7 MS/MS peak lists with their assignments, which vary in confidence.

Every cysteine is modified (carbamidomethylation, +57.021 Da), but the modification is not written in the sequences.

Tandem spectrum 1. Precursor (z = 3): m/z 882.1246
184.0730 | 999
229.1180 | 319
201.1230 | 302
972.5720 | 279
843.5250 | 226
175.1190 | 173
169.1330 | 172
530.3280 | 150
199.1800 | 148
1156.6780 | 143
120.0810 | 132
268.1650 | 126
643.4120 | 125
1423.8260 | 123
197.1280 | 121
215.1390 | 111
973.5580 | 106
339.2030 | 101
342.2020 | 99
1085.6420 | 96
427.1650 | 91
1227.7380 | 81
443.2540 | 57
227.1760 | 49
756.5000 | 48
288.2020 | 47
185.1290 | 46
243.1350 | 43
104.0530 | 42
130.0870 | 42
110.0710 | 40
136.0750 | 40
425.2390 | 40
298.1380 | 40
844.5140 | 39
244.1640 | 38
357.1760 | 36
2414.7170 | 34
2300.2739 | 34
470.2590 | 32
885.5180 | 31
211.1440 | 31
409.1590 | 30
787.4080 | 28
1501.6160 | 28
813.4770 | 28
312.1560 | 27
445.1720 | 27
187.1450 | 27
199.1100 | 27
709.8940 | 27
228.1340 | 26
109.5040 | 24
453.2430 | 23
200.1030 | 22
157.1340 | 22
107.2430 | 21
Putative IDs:
  DLLTSDPDMTMPVAAIESLIELLR at M+1	99%
Identified fragments: imm. M at 104.0530 | int AI-CO at 157.1340 | int PV-CO at 169.1330 | y1 at 175.1190 | int AI at 185.1290 | int LT-CO at 187.1450 | int PV at 197.1280 | int LL-CO at 199.1800 | a2 at 201.1230 | int LT at 215.1390 | int LL at 227.1760 | b2 at 229.1180 | int IE at 243.1350 | int PVA at 268.1650 | y2 at 288.2020 | int PVAA at 339.2030 | b3 at 342.2020 | b4-H2O at 425.2390 | b4 at 443.2540 | int PDMT at 445.1720 | y4 at 530.3280 | y5 at 643.4120 | y6 at 756.5000 | y7 at 843.5250 | y8 at 972.5720 | y9 at 1085.6420 | y10 at 1156.6780 | y11 at 1227.7380 | y13 at 1423.8260

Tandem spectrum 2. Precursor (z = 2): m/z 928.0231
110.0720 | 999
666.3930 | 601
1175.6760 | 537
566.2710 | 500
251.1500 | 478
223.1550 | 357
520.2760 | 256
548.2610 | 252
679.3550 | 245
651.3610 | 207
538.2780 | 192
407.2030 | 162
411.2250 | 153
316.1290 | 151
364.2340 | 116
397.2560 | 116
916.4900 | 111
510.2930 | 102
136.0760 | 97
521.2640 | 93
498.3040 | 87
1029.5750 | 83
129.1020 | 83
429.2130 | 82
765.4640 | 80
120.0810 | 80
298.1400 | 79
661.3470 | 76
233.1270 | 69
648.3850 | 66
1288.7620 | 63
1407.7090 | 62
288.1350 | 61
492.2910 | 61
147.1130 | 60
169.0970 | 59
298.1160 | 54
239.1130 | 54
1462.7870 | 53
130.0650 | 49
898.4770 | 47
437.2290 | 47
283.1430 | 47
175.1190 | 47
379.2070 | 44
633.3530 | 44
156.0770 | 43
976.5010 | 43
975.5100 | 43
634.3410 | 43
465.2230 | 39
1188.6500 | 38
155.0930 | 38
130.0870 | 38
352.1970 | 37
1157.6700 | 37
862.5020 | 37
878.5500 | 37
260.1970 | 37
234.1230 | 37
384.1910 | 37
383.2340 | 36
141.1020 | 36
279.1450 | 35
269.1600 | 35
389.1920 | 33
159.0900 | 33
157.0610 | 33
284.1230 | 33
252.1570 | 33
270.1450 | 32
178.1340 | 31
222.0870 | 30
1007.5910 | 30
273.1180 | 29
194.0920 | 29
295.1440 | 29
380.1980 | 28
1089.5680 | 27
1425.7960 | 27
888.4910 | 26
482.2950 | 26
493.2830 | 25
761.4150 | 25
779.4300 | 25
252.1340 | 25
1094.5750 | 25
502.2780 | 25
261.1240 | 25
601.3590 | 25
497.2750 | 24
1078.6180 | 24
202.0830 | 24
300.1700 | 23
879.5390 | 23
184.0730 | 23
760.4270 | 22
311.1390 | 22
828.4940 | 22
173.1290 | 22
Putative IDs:
  EWLHLPAEIVPATHIK at M+1	99%
Identified fragments: imm. H at 110.0720 | y1-H2O at 129.1020 | y1-NH3 at 130.0870 | int PA-CO at 141.1020 | y1 at 147.1130 | imm. W at 159.0900 | int PA at 169.0970 | int LH-CO at 223.1550 | int TH at 239.1130 | int LH at 251.1500 | int PAT-H2O at 252.1340 | y2 at 260.1970 | int PAT at 270.1450 | a2 at 288.1350 | b2-H2O at 298.1160 | int PAE at 298.1400 | int WL at 300.1700 | b2 at 316.1290 | int THI at 352.1970 | int LHL at 364.2340 | y3 at 397.2560 | int PATH at 407.2030 | int LPAE at 411.2250 | b3 at 429.2130 | int WLH at 437.2290 | y4 at 498.3040 | int PAEIV at 510.2930 | a4 at 538.2780 | b4-H2O at 548.2610 | b4 at 566.2710 | b11-H2O++ at 634.3410 | y6-H2O at 648.3850 | a5 at 651.3610 | b5-H2O at 661.3470 | y6 at 666.3930 | b5 at 679.3550 | y7 at 765.4640 | y8 at 878.5500 | y9 at 1007.5910 | y10 at 1078.6180 | b9 at 1089.5680 | y11-H2O at 1157.6700 | y11 at 1175.6760 | b10 at 1188.6500 | y12 at 1288.7620

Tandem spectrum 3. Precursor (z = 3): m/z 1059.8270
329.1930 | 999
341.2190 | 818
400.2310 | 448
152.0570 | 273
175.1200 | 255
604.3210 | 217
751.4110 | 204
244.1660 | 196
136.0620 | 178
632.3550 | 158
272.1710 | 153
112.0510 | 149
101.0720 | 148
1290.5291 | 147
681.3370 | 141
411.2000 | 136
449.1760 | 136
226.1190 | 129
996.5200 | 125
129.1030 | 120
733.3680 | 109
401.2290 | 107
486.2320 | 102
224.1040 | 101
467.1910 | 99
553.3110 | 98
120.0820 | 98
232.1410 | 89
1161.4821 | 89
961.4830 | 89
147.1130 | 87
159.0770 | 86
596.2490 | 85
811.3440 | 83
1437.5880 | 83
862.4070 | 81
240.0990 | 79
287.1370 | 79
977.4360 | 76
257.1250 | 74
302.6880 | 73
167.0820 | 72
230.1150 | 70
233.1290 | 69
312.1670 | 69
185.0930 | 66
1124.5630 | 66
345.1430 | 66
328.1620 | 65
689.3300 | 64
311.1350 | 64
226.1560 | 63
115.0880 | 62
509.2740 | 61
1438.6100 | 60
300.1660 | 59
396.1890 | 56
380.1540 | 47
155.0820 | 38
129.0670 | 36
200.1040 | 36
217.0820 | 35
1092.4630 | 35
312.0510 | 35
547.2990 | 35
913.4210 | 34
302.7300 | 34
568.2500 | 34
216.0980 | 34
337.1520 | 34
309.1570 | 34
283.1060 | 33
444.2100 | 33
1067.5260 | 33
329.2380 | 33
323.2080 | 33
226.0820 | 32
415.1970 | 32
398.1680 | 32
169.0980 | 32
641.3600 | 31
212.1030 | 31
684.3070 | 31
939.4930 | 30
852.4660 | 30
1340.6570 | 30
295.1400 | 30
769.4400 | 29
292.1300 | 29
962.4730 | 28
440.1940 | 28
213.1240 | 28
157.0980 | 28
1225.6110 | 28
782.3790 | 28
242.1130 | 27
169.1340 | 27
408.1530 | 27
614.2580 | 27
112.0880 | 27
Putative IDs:
  SAQQASEQTIS[Phospho]PTQLSVDTGAGSTPQGQPPK at M+1	50%
  SAQQASEQT[Phospho]ISPTQLSVDTGAGSTPQGQPPK at M+1	15%
  SAQQASEQTISPTQLS[Phospho]VDTGAGSTPQGQPPK at M+1	10%
  SAQQAS[Phospho]EQTISPTQLSVDTGAGSTPQGQPPK at M+1	10%
Identified fragments for the first candidate: imm. Q at 101.0720 | y1-H2O at 129.1030 | y1 at 147.1130 | b2 at 159.0770 | int TGA-H2O at 212.1030 | int AGS at 216.0980 | y2-H2O at 226.1560 | int TGA at 230.1150 | y2 at 244.1660 | b3 at 287.1370 | y3-H2O at 323.2080 | int AQQ at 328.1620 | y3 at 341.2190 | int SEQ at 345.1430 | b4-NH3 at 398.1680 | int PQGQ at 411.2000 | b4 at 415.1970 | b5 at 486.2320 | y5-NH3 at 509.2740 | b7-H2O at 684.3070 | y7 at 751.4110 | y8 at 852.4660 | y9 at 939.4930 | y10 at 996.5200 | y12 at 1124.5630 | y13 at 1225.6110 | b12-H2O at 1290.5291 | y14 at 1340.6570

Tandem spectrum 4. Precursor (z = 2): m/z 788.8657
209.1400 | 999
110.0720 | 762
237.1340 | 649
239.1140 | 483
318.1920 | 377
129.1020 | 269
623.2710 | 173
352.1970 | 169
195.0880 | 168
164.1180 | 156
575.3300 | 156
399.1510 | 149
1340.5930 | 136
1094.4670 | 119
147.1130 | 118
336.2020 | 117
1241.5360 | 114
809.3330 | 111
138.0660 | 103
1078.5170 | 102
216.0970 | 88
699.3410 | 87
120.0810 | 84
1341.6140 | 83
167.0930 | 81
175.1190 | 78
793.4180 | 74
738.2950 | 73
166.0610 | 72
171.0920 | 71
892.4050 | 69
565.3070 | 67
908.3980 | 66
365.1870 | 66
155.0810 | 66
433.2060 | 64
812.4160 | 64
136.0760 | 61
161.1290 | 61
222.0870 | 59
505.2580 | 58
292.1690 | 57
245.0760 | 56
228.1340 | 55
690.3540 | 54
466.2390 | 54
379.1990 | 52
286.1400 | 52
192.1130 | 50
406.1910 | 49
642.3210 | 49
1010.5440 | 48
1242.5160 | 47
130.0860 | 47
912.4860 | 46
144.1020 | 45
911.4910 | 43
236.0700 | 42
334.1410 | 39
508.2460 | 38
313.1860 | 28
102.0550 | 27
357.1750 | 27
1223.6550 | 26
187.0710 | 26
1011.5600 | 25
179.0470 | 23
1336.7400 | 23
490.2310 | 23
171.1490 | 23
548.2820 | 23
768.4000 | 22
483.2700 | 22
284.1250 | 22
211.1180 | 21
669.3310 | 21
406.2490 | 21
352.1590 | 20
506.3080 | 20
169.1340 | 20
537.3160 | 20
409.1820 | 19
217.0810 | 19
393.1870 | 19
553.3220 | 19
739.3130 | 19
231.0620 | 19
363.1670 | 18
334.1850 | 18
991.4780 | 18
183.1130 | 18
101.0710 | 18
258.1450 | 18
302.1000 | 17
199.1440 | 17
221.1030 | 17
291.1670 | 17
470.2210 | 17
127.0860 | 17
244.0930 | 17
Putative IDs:
  HVVFGEVADDE[Methyl]SMK	55%
Identified fragments: imm. E at 102.0550 | imm. H at 110.0720 | imm. F at 120.0810 | y1-H2O at 129.1020 | y1-NH3 at 130.0860 | y1 at 147.1130 | int VV-CO at 171.1490 | int GE at 187.0710 | int VV at 199.1440 | a2 at 209.1400 | int DD at 231.0620 | b2 at 237.1340 | int GEV at 286.1400 | int ADD at 302.1000 | b3-H2O at 318.1920 | int FGE at 334.1410 | b3 at 336.2020 | int GEVA at 357.1750 | y3 at 365.1870 | int VFGE at 433.2060 | b4 at 483.2700 | y4-H2O at 490.2310 | y4 at 508.2460 | y5 at 623.2710 | b6 at 669.3310 | y6 at 738.2950 | b7 at 768.4000 | y7 at 809.3330 | y8 at 908.3980 | y10 at 1094.4670 | y11 at 1241.5360 | y12 at 1340.5930

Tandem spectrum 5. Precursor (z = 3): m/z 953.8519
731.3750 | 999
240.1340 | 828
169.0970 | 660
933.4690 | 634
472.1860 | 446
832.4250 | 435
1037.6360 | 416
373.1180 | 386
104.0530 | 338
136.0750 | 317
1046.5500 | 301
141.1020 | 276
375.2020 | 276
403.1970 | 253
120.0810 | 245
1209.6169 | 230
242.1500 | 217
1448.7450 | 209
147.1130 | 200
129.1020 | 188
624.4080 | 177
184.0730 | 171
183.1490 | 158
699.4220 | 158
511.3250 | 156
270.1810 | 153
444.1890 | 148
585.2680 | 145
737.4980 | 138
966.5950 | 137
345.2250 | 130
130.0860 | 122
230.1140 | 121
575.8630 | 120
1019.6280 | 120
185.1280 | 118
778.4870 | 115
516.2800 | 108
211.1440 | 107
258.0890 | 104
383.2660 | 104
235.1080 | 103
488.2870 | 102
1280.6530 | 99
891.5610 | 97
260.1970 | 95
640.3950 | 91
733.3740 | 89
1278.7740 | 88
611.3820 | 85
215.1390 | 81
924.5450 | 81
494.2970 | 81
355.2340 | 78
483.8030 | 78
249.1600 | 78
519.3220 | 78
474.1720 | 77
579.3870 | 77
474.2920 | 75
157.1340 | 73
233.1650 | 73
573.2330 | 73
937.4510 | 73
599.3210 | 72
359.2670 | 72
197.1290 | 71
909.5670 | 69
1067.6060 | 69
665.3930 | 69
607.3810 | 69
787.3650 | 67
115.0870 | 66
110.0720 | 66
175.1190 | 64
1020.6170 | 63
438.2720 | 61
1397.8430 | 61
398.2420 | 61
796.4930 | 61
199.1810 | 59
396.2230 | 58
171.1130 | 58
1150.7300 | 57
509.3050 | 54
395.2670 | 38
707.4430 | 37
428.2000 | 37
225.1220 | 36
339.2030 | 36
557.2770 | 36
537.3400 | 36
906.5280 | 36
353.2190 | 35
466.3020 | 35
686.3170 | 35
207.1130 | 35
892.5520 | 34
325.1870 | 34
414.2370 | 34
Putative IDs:
  LGVLQLLTAGAIAGMPAAYLTTPCDVIK at M+2	99%
Identified fragments: imm. M at 104.0530 | y1-H2O at 129.1020 | y1-NH3 at 130.0860 | imm. Y at 136.0750 | int PA-CO at 141.1020 | y1 at 147.1130 | int AI-CO at 157.1340 | int PA at 169.0970 | b2 at 171.1130 | int AI at 185.1280 | int LT-H2O at 197.1290 | int AY-CO at 207.1130 | int LT at 215.1390 | int TAG at 230.1140 | int AY at 235.1080 | int PAA at 240.1340 | int LQ at 242.1500 | int PC at 258.0890 | y2 at 260.1970 | b3 at 270.1810 | int LQL at 355.2340 | y3 at 359.2670 | int PCD at 373.1180 | b4 at 383.2660 | int GVLQ at 398.2420 | int PAAY at 403.1970 | int PCDV at 472.1860 | y4 at 474.2920 | b5-NH3 at 494.2970 | b5 at 511.3250 | int PAAYL at 516.2800 | int PCDVI at 585.2680 | b6-NH3 at 607.3810 | b6 at 624.4080 | y6 at 731.3750 | b7 at 737.4980 | y7 at 832.4250 | b9-H2O at 891.5610 | b9-NH3 at 892.5520 | b9 at 909.5670 | y8 at 933.4690 | b10 at 966.5950 | b11-H2O at 1019.6280 | b11-NH3 at 1020.6170 | b11 at 1037.6360 | y9 at 1046.5500 | b12 at 1150.7300 | y10 at 1209.6169 | b14 at 1278.7740 | y11 at 1280.6530 | y13 at 1448.7450

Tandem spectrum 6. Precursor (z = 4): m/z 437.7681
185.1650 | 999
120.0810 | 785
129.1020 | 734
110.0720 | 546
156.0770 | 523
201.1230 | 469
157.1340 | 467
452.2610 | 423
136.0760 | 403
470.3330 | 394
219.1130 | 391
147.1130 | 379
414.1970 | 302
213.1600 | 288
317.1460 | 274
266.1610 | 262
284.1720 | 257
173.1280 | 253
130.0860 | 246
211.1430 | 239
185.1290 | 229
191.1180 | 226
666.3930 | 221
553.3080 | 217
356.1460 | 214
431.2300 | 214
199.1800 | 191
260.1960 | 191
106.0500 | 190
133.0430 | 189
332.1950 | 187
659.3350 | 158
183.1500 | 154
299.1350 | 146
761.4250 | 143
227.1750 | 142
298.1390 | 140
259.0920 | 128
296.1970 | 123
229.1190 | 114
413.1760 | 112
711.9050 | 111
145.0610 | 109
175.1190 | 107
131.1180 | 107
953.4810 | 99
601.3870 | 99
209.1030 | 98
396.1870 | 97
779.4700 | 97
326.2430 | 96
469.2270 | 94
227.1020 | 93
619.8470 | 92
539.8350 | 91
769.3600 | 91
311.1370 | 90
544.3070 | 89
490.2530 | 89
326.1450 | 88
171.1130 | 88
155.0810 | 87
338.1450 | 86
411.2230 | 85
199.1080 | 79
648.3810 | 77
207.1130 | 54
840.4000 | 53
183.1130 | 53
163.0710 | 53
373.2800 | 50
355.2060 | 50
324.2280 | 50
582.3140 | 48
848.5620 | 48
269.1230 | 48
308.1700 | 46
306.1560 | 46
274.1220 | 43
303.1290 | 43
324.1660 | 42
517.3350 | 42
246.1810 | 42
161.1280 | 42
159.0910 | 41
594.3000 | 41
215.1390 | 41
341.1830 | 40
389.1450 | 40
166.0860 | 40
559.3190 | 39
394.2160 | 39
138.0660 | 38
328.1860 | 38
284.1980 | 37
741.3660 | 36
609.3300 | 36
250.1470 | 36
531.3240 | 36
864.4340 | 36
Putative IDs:
  LVIALCSE[Methyl]HKIPLIK	85%
Identified fragments: imm. H at 110.0720 | y1-H2O at 129.1020 | y1-NH3 at 130.0860 | imm. C(cam) at 133.0430 | y1 at 147.1130 | a2 at 185.1650 | b2 at 213.1600 | y2 at 260.1960 | int VIA at 284.1980 | int IPL at 324.2280 | b3 at 326.2430 | y3 at 373.2800 | y4 at 470.3330 | y9-NH3++ at 531.3240 | y9++ at 539.8350 | y10++ at 619.8470 | y12++ at 711.9050 | y7 at 848.5620

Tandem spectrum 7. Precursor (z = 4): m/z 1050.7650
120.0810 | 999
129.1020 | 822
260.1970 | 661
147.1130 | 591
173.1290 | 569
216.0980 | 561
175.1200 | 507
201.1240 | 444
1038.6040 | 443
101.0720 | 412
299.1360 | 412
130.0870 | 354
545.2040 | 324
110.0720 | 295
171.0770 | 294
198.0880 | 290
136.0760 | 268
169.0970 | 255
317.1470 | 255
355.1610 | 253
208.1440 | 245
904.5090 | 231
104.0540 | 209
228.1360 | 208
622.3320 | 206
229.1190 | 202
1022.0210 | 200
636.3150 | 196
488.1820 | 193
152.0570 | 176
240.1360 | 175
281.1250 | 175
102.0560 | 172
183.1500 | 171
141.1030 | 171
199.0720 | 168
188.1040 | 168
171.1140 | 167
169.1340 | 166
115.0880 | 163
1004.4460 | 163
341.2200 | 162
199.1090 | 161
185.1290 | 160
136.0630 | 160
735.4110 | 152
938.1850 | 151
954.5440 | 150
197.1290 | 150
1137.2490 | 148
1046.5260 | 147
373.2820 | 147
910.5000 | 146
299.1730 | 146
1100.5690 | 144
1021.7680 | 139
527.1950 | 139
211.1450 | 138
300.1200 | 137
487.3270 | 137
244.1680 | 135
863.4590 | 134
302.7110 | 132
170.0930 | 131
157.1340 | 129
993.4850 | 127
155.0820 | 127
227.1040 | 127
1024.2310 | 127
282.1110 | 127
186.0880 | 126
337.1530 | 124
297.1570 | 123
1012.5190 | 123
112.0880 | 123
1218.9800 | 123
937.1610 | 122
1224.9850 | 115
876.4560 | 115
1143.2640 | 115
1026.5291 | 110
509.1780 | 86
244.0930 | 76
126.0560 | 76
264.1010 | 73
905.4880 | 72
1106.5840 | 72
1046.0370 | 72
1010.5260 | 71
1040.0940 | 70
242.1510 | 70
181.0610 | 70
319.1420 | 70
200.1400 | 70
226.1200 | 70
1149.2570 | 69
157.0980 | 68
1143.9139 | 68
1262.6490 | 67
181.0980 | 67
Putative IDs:
  QSTMGGLQDDEEVPSRPES[Phospho]PAPTQRPQDLTLSLANILK at M+1	40%
  QSTMGGLQDDEEVPS[Phospho]RPESPAPTQRPQDLTLSLANILK at M+1	15%
Identified fragments for the first candidate: a1 at 101.0720 | imm. E at 102.0560 | imm. M at 104.0540 | imm. R-NH3 at 112.0880 | y1-H2O at 129.1020 | y1-NH3 at 130.0870 | y1 at 147.1130 | a2 at 188.1040 | b2-H2O at 198.0880 | b2-NH3 at 199.0720 | b2 at 216.0980 | int GGL at 228.1360 | y4++ at 244.1680 | y2 at 260.1970 | b3-H2O at 299.1360 | int GLQ at 299.1730 | b3-NH3 at 300.1200 | b3 at 317.1470 | int NIL at 341.2200 | y3 at 373.2820 | y4 at 487.3270 | b5-NH3 at 488.1820 | b6-NH3 at 545.2040 | y25+++ at 937.1610 | y17++ at 954.5440 | y19++ at 1038.6040

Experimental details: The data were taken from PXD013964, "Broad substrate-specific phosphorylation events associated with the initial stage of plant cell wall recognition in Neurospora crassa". The sample was prepared from Neurospora crassa. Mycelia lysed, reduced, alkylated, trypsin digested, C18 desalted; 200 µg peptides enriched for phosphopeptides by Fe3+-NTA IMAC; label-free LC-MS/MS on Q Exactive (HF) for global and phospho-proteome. Digestion of the proteins employed trypsin.